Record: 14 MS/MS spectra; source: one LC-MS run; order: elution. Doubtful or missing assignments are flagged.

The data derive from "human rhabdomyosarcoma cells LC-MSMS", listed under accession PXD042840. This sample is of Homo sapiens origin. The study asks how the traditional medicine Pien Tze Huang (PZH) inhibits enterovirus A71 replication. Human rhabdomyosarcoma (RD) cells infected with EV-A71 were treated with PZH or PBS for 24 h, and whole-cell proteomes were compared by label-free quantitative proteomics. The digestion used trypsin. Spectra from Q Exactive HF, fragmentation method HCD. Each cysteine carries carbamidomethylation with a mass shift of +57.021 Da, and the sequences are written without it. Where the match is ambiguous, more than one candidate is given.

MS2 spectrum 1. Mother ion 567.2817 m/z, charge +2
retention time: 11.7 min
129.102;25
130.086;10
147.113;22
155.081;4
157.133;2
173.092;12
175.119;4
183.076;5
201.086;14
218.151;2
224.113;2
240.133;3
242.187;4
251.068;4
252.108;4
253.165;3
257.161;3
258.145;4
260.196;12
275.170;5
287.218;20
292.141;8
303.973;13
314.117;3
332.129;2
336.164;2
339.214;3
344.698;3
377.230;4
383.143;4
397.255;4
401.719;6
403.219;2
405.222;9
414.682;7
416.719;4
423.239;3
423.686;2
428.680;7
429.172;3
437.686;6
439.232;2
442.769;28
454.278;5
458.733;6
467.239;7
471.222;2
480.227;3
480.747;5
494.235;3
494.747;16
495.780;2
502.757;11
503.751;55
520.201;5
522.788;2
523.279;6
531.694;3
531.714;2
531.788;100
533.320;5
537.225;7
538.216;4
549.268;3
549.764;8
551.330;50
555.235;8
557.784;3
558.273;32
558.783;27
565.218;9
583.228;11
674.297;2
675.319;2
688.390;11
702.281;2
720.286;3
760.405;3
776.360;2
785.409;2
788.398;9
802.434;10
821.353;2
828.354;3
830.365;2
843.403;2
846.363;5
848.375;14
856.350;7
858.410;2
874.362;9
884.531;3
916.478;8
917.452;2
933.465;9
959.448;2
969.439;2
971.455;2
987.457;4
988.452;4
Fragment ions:
- 551.33: y5+
- 558.27: prec-H2O++
- 129.10: y1-H2O+
- 147.11: y1+
- 201.09: b2+
- 260.20: y2+
- 173.09: a2+
- 583.23: b5+
- 502.76: y9++
- 688.39: y6+
- 130.09: y1-NH3+
- 802.43: y7+
- 565.22: b5-H2O+
- 874.36: b8+
- 405.22: internal PGHL
- 933.47: y8+
- 555.24: a5+
- 292.14: internal HPG
- 467.24: y8++
- 428.68: b8-H2O++
- 856.35: b8-H2O+
- 458.73: y8-NH3++
- 401.72: y7++
- 437.69: b8++
- 454.28: y4+
- 183.08: b2-H2O+
- 846.36: a8+
- 988.45: b9+ isotope
- 987.46: b9+
- 397.26: y3+
- 242.19: y2-H2O+
- 314.12: b3-H2O+
- 344.70: y6++
- 429.17: b8-NH3++
- 969.44: b9-H2O+
- 785.41: y7-NH3+
- 332.13: b3+
- 959.45: a9+
Leading candidate: EAMNHPGHLK [99%]
Share of listed intensity explained: 44%

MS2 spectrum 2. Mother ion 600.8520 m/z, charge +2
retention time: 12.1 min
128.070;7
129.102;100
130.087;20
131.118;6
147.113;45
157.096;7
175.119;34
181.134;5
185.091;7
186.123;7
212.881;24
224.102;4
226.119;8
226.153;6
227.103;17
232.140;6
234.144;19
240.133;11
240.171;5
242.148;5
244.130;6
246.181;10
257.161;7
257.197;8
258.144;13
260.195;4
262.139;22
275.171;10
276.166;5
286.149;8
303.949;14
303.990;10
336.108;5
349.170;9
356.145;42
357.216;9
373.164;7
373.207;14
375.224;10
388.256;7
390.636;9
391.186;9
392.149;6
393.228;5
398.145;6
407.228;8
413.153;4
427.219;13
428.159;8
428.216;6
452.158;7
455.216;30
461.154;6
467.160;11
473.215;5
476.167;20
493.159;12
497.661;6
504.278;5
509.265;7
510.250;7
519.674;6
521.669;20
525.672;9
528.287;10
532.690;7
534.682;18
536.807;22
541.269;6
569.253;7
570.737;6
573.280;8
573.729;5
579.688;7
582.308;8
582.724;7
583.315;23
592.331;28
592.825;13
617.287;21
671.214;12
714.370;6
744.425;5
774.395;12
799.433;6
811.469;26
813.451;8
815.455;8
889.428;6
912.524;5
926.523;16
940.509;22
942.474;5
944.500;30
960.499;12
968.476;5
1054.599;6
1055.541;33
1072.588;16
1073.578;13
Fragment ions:
- 129.10: y1-H2O+
- 147.11: y1+
- 944.50: y8+
- 592.33: prec-NH3++
- 536.81: y9++
- 130.09: y1-NH3+
- 926.52: b8+
- 1072.59: y9+
- 258.14: y2-NH3+
- 528.29: y9-NH3++
- 275.17: y2+
- 407.23: b7++
- 813.45: b7+
- 257.20: b2+
- 815.46: y7+
- 257.16: y2-H2O+
- 388.26: y3+
- 428.22: internal AEQV
- 1054.60: b9+
- 714.37: b6+
- 744.43: y6+
- 240.17: b2-NH3+
Leading candidate: KKEAEQVLQK [99%]
Share of listed intensity explained: 31%

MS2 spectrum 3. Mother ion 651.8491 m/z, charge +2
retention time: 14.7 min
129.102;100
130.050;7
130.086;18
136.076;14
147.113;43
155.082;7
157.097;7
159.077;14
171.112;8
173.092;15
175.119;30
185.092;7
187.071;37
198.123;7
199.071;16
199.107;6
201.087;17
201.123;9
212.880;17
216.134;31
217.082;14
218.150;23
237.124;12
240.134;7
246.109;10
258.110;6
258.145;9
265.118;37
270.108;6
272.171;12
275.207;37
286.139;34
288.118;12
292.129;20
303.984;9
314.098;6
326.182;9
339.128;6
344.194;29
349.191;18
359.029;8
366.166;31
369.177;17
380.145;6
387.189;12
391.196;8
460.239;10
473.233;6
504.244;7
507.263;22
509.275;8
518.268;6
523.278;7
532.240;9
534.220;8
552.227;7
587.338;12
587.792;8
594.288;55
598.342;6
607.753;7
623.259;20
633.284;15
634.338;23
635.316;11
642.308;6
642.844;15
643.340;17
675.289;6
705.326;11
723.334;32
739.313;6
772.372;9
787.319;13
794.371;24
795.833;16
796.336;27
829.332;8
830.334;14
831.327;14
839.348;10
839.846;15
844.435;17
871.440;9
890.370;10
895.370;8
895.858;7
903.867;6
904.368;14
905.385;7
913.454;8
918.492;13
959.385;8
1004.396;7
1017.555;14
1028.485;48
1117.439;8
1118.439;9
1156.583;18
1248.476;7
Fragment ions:
- 129.10: y1-H2O+
- 1028.49: b10+
- 147.11: y1+
- 275.21: y2+
- 187.07: b2+
- 286.14: b3+
- 130.09: y1-NH3+
- 1156.58: b11+
- 844.44: y7-NH3+
- 643.34: prec-NH3++
- 642.84: prec-H2O++
- 159.08: a2+
- 1017.56: y9+
- 918.49: y8+
- 258.15: a3+
- 913.45: b9+
- 509.28: y9++
- 504.24: y4-NH3+
- 598.34: b6+
Leading candidate: DAVVGRPSMDKK [99%]
Share of listed intensity explained: 31%

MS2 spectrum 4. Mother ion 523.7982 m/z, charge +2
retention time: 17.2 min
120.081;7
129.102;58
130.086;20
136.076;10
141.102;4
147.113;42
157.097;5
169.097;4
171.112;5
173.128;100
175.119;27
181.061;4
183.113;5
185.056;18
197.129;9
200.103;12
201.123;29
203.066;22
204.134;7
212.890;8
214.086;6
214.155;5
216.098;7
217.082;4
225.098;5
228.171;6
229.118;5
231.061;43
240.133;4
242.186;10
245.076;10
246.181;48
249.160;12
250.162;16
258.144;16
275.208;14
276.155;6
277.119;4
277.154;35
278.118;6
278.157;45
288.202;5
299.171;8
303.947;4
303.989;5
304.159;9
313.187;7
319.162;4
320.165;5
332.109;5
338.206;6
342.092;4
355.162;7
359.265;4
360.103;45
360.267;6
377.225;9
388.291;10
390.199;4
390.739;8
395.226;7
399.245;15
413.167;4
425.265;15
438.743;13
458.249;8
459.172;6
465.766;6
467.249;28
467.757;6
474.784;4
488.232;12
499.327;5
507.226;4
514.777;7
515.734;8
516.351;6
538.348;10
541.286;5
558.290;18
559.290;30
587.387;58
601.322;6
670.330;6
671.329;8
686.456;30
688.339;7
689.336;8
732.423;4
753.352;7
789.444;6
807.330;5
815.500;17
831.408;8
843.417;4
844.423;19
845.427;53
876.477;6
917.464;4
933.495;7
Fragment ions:
- 467.25: y9++
- 175.12: y1+
- 258.14: b3+
- 425.27: y3+
- 438.74: y8++
- 538.35: y4+
- 458.25: y9-H2O++
- 933.50: y9+
- 395.23: y7++
- 789.44: y7+
- 876.48: y8+
- 338.21: y5++
- 288.20: y2+
- 171.11: b2+
- 240.13: b3-H2O+
- 732.42: y6+
Leading candidate: LGSGGHLHLR [90%]
Share of listed intensity explained: 13%

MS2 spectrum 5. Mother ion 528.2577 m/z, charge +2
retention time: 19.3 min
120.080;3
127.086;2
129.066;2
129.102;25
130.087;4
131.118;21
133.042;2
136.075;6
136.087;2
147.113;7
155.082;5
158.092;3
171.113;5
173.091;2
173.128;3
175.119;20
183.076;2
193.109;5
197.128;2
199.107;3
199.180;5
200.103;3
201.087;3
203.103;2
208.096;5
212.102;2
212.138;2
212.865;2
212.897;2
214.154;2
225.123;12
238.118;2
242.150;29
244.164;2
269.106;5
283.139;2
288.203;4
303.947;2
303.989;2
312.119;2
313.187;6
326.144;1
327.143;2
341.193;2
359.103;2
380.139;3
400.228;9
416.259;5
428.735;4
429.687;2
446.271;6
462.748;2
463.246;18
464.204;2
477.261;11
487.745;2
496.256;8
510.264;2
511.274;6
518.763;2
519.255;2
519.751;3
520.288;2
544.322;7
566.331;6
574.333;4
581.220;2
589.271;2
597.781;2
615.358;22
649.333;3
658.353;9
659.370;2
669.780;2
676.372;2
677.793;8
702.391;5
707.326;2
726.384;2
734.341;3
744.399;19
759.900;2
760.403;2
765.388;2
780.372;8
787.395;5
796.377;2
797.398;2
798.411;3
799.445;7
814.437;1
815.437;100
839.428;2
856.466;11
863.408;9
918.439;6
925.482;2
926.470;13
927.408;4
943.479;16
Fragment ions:
- 175.12: y1+
- 863.41: y7-CH4SO+
- 496.26: prec-CH4SO++
- 780.37: y6+
- 927.41: y7+
- 649.33: y5+
- 158.09: y1-NH3+
- 520.29: y4+
- 519.26: prec-H2O++
- 212.14: b2-CH4SO+
- 464.20: y7++
Leading candidate: KM[+15.9949]MEIMTR [70%]; KMM[+15.9949]EIMTR [20%]
Positional isomers that this scan does not fully resolve.
Apparently also in the isolation window: LQAEAQQLR, 2+, precursor 528.79. Ions: b2+ 242.15, y2+ 288.20, b3+ 313.19, y3+ 416.26, y4+ 544.32, y5+ 615.36, y6+ 744.40, y7+ 815.44

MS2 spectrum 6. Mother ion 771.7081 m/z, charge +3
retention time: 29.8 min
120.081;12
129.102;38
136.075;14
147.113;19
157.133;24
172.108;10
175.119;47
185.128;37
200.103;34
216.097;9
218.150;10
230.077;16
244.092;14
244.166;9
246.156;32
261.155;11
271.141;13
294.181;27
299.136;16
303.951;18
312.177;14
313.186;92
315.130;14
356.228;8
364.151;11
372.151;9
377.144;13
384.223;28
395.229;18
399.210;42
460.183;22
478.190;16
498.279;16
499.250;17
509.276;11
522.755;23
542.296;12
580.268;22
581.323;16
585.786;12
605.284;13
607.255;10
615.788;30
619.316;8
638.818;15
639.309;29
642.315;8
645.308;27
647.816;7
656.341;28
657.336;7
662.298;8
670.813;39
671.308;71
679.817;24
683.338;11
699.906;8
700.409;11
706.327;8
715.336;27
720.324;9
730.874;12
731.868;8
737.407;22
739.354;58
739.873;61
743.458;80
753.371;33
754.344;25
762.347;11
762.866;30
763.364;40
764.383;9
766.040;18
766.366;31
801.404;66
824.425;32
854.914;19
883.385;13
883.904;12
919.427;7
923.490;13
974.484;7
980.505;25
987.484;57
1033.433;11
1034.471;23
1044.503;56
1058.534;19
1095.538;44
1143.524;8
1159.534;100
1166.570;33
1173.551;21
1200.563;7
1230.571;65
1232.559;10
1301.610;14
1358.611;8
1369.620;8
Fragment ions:
- 175.12: y1+
- 246.16: y2+
- 1034.47: b18++
- 854.91: b15++
- 766.04: prec-NH3+++
- 136.08: immonium Y
- 605.28: y5+
- 883.39: y7+
- 585.79: b11++
- 120.08: immonium F
- 762.35: y13++
- 720.32: y6+
- 1143.52: y9+
- 1369.62: y11+
- 919.43: b16++
Leading candidate: GRRPEHGGPPELFYDETEAR [90%]
Share of listed intensity explained: 10%

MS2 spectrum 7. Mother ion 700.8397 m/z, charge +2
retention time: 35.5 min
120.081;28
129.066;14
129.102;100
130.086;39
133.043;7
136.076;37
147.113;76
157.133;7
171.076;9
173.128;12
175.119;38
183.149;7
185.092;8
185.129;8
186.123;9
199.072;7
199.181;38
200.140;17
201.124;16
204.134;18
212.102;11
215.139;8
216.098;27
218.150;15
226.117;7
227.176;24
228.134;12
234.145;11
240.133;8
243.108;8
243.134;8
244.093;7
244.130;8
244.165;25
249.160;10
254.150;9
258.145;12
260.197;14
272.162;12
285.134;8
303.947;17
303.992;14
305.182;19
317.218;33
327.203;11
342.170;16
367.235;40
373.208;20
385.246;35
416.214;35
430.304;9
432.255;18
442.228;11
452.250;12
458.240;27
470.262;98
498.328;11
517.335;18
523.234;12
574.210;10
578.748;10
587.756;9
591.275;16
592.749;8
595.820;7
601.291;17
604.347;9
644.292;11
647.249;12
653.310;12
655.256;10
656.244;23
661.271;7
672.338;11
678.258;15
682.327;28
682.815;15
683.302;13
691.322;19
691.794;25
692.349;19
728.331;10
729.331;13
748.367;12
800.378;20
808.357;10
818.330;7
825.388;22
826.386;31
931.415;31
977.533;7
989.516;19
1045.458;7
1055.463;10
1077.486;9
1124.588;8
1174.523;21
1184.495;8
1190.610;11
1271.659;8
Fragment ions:
- 129.10: y1-H2O+
- 470.26: y4+
- 147.11: y1+
- 130.09: y1-NH3+
- 199.18: a2+
- 931.42: b7+
- 120.08: immonium F
- 227.18: b2+
- 800.38: b6+
- 373.21: y3+
- 452.25: y4-H2O+
- 653.31: b5+
- 748.37: y6+
- 258.15: y2-H2O+
- 523.23: y8++
- 644.29: y10++
- 578.75: y9-H2O++
- 574.21: internal ECHF
- 587.76: y9++
- 133.04: immonium C(cam)
- 1045.46: y8+
Leading candidate: LLECHFMPPEK [99%]
Share of listed intensity explained: 33%

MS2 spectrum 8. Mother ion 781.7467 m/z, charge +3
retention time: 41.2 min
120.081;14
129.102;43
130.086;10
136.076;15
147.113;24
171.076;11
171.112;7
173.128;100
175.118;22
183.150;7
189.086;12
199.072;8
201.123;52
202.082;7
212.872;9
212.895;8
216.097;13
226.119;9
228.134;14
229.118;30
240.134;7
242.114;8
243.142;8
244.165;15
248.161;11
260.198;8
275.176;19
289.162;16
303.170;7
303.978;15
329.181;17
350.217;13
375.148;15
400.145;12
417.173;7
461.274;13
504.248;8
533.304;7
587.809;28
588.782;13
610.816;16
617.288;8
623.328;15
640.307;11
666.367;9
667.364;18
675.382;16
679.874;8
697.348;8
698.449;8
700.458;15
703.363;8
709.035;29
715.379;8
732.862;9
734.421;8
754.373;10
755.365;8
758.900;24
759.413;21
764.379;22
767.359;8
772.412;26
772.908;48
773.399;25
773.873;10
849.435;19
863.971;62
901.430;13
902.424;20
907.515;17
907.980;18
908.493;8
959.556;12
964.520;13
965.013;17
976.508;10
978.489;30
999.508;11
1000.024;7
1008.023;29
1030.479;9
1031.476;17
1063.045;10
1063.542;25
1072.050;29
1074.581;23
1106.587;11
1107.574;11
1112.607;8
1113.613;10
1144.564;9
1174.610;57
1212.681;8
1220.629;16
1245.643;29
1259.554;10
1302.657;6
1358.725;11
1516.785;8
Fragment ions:
- 173.13: a2+
- 863.97: y17++
- 1174.61: y11+
- 201.12: b2+
- 1245.64: y12+
- 1072.05: y21++
- 1008.02: y20++
- 587.81: y11++
- 1063.54: y21-NH3++
- 758.90: y15++
- 175.12: y1+
- 329.18: b3+
- 623.33: y12++
- 964.52: y19++
- 1358.73: y13+
- 999.51: y20-NH3++
- 976.51: y9+
- 1063.05: y21-H2O++
- 715.38: y14++
- 1516.79: y15+
- 679.87: y13++
- 617.29: b6+
- 533.30: y5+
- 417.17: internal QSNS
Leading candidate: TVQSNSPISALAPTGKEEGLSTR [99%]
Share of listed intensity explained: 36%

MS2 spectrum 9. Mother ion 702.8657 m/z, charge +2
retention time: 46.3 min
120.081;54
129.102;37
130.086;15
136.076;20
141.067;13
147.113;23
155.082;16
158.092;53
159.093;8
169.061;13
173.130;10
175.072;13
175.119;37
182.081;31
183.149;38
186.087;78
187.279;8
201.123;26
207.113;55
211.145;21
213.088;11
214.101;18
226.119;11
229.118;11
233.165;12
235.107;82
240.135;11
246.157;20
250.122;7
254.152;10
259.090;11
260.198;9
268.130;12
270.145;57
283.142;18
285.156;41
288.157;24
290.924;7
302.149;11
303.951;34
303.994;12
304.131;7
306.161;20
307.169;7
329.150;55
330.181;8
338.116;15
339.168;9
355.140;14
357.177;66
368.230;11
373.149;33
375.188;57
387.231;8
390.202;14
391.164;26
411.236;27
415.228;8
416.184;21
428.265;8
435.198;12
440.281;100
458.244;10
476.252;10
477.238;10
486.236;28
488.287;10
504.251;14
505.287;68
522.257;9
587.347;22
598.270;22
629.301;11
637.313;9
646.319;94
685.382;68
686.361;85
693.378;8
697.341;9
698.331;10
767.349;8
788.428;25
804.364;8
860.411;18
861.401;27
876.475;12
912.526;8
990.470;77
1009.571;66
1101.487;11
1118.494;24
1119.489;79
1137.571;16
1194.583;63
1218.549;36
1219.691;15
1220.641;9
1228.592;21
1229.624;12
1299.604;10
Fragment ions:
- 646.32: y12++
- 990.47: y9+
- 1194.58: y11+
- 120.08: immonium F
- 158.09: y1-NH3+
- 183.15: a2+
- 175.12: y1+
- 788.43: y7+
- 587.35: y5+
- 211.15: b2+
- 246.16: y2+
- 1137.57: y10+
- 302.15: internal PGF
- 488.29: y4+
- 637.31: y12-H2O++
- 415.23: b4+
Leading candidate: LPGFSDSNVIEAR [99%]
Share of listed intensity explained: 22%

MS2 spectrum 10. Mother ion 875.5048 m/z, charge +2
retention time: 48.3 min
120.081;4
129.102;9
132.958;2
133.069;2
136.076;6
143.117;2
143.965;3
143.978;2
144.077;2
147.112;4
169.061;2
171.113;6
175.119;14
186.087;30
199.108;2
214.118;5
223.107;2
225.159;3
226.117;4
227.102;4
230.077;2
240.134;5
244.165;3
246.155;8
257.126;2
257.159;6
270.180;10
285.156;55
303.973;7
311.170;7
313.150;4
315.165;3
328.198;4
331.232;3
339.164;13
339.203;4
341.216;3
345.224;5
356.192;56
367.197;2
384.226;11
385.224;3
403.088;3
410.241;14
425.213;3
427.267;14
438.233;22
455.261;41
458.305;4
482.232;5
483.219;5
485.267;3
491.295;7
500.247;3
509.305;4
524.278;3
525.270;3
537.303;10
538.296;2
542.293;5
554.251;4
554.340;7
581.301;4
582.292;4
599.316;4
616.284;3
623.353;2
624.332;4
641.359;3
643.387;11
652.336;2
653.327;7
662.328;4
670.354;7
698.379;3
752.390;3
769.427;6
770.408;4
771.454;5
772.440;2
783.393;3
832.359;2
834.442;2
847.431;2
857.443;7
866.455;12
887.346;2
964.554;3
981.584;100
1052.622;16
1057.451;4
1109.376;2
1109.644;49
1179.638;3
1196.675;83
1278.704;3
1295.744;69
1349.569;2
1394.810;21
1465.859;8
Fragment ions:
- 981.58: y9+
- 1196.68: y12+
- 1295.74: y13+
- 356.19: b4+
- 285.16: b3+
- 1109.64: y11+
- 455.26: b5+
- 186.09: b2+
- 438.23: b5-NH3+
- 1394.81: y14+
- 1052.62: y10+
- 427.27: a5+
- 410.24: internal APLQ
- 175.12: y1+
- 339.16: b4-NH3+
- 384.23: internal NVAV
- 643.39: y6+
- 537.30: b6-NH3+
- 270.18: internal VAV
- 246.16: y2+
- 1465.86: y15+
- 491.30: y9++
- 171.11: internal VA
- 257.16: a3+
- 769.43: b9+
- 771.45: y7+
- 214.12: internal NV
- 345.22: y3+
- 328.20: y3-NH3+
- 458.31: y4+
- 339.20: internal PLQ
- 313.15: internal SGAP
- 226.12: internal GAP
- 624.33: b7-NH3+
- 315.17: internal VSGA
- 641.36: b7+
- 1179.64: y12-NH3+
- 341.22: internal QLV
- 698.38: b8+
- 752.39: b9-NH3+
- 964.55: y9-NH3+
- 143.12: internal VA-CO
- 169.06: b2-NH3+
- 623.35: b7-H2O+
Leading candidate: ANVAVVSGAPLQGQLVAR [90%]
Share of listed intensity explained: 78%

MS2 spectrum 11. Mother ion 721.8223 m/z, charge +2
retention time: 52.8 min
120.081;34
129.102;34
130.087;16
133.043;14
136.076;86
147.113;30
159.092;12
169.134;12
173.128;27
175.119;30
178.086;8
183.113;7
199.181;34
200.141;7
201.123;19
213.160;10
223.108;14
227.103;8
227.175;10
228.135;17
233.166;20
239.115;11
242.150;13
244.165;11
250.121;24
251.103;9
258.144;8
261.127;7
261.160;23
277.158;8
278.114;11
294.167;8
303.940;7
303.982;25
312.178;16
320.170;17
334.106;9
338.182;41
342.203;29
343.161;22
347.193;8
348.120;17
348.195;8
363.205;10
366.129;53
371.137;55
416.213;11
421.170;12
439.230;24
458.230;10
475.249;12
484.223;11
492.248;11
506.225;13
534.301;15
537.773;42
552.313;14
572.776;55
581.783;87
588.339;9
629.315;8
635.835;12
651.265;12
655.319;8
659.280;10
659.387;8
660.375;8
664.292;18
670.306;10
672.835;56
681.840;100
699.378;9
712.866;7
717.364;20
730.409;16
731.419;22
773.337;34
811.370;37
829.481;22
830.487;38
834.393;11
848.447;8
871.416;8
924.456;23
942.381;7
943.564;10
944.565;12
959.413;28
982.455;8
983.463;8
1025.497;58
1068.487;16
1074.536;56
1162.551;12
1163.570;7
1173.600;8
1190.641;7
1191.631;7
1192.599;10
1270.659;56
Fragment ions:
- 371.14: b3+
- 773.34: y6+
- 175.12: y1+
- 959.41: y7+
- 312.18: y2+
- 133.04: immonium C(cam)
- 159.09: immonium W
- 484.22: b4+
- 670.31: b5+
- 294.17: y2-H2O+
- 183.11: a2+
- 942.38: y7-NH3+
Leading candidate: [-17.0265]-QVCLWNSMEHR [90%]
Share of listed intensity explained: 11%
Apparently also in the isolation window: IIDINYYPVPEACLSNKR, 3+, precursor 722.38. Ions: b2+ 227.18, b3+ 342.20, y9+ 1074.54, y10+ 1173.60, y11+ 1270.66

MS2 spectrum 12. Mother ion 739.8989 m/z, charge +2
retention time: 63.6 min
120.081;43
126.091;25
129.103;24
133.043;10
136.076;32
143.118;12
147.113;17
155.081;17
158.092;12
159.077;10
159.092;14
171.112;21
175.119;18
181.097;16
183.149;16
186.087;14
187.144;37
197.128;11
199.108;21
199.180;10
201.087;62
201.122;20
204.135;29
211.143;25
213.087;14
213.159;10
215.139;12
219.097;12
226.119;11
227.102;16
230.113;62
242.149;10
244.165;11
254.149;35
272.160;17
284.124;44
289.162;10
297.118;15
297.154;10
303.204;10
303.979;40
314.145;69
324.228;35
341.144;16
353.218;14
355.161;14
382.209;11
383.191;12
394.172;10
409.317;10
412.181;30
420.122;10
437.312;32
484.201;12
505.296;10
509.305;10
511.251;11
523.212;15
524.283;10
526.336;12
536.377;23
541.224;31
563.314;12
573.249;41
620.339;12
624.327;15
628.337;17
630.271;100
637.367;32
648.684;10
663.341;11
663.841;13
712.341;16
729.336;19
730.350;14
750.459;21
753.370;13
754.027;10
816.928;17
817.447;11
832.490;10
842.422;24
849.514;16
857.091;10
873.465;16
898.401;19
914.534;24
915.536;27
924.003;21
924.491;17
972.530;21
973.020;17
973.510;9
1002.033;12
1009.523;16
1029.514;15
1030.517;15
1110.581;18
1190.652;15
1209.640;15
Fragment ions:
- 630.27: y7+
- 314.15: b3+
- 201.09: y2-H2O+
- 284.12: internal GPE
- 573.25: y6+
- 324.23: internal PLL
- 254.15: internal VGP
- 437.31: internal PLLL
- 637.37: b6+
- 842.42: y9+
- 536.38: internal PLLLV
- 750.46: b7+
- 729.34: y8+
- 341.14: internal GPEG
- 849.51: b8+
- 297.12: b3-NH3+
- 186.09: b2+
- 355.16: internal PEGA
- 219.10: y2+
- 383.19: internal VGPE
- 620.34: b6-NH3+
- 158.09: a2+
- 484.20: internal PEGAE
- 524.28: b5+
- 394.17: b4-NH3+
- 832.49: b8-NH3+
- 297.15: internal AQP
Leading candidate: NAQPLLLVGPEGAEA [99%]
Share of listed intensity explained: 36%
Apparently also in the isolation window: ASLPTLGFTHFQPAQLTTVGK, 3+, precursor 738.74. Ions: y1+ 147.11, b2+ 159.08, y2+ 204.14, b3+ 272.16, y3+ 303.20, y5+ 505.30, y9+ 914.53

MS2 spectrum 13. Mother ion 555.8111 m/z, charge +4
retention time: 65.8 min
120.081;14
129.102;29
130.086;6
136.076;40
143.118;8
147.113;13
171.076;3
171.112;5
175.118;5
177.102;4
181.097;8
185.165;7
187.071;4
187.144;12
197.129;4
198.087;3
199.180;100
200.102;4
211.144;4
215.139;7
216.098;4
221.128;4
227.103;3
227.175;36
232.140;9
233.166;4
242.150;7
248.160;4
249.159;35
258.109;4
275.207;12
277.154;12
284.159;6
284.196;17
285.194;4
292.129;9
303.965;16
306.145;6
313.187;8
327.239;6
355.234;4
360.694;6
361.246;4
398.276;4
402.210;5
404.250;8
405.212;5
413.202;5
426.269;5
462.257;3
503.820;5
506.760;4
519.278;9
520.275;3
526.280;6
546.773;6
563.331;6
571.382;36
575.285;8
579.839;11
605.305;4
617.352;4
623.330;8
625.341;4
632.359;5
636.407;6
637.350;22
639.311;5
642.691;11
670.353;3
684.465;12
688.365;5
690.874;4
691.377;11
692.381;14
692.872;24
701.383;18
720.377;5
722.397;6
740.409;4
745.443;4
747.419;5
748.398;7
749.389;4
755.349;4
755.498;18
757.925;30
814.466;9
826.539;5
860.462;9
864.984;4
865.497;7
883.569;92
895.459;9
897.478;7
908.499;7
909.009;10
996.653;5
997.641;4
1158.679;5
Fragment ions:
- 136.08: immonium Y
- 249.16: a2+
- 757.93: y13++
- 129.10: y1-H2O+
- 692.87: y12-NH3++
- 637.35: y11++
- 701.38: y12++
- 692.38: y12-H2O++
- 147.11: y1+
- 277.15: b2+
- 275.21: y2+
- 579.84: y10++
- 519.28: y4+
- 860.46: y7+
- 814.47: y14++
- 575.29: b5-H2O+
- 404.25: y3+
- 908.50: y16++
- 130.09: y1-NH3+
- 688.37: b6-H2O+
- 405.21: b3+
- 632.36: y5+
- 1158.68: y10+
- 864.98: y15++
- 745.44: y6+
Leading candidate: LYQSTLLQDGLKDLLDEKK [99%]
Share of listed intensity explained: 33%
Apparently also in the isolation window: LLGAALPLLTK, 2+, precursor 555.37. Ions: b2+ 227.18, y2+ 248.16, b3+ 284.20, b4+ 355.23, y3+ 361.25, b5+ 426.27, y5+ 571.38, b7+ 636.41, y6+ 684.47, y7+ 755.50, y8+ 826.54

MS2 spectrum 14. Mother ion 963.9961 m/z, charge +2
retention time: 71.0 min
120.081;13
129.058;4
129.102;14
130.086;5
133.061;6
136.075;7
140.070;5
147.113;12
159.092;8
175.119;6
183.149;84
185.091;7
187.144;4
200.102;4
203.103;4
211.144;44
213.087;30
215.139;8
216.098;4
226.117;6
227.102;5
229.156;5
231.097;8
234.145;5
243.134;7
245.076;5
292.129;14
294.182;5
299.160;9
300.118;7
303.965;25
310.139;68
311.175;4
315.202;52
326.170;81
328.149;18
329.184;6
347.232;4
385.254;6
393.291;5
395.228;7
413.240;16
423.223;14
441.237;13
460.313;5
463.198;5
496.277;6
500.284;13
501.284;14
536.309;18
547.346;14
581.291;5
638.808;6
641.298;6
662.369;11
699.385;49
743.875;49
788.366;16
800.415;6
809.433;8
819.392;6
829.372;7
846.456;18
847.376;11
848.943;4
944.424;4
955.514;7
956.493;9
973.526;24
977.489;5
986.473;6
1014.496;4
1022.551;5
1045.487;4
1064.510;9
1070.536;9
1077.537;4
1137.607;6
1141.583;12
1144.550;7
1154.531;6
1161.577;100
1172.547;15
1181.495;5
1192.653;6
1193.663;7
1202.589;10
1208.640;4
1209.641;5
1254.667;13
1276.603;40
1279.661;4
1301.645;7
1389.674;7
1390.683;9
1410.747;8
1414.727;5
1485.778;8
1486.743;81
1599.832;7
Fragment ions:
- 1161.58: y10+
- 183.15: internal PL-CO
- 326.17: internal PID
- 1486.74: y13+
- 310.14: b3-H2O+
- 315.20: y3+
- 743.88: y13++
- 699.39: y6+
- 211.14: internal PL
- 1276.60: y11+
- 213.09: b2-H2O+
- 536.31: internal PLPID
- 846.46: y7+
- 328.15: b3+
- 413.24: a4+
- 129.10: y1-H2O+
- 423.22: b4-H2O+
- 501.28: y4+
- 120.08: immonium F
- 441.24: b4+
- 147.11: y1+
- 1064.51: y9+
- 1390.68: y12+ isotope
- 159.09: immonium W
- 231.10: b2+
- 1599.83: y14+
- 1389.67: y12+
- 1144.55: y10-NH3+
- 300.12: internal DPS
- 185.09: internal PS
- 641.30: internal PIDPSM
- 800.42: y14++
- 638.81: y11++
- 977.49: y8+
- 581.29: y10++
- 130.09: y1-NH3+
- 463.20: internal PSMF
- 848.94: y15++
- 203.10: a2+
Leading candidate: ETPLPIDPSMFPTWPAK [90%]
Share of listed intensity explained: 67%